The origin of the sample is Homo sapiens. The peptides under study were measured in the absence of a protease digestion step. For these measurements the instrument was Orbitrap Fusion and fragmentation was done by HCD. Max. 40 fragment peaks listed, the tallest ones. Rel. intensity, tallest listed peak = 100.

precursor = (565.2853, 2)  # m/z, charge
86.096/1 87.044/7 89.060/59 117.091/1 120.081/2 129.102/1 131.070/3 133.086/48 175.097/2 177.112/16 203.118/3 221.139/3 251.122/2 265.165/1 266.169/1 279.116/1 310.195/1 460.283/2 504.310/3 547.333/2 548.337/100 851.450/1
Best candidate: FMFDEKLVT
Reliability: 0.60
Neutral mass: 1128.556 Da
Fragment matches: 86.096 [immonium L/I]; 120.081 [immonium F]; 251.122 [a2]; 279.116 [b2]; 851.450 [y7]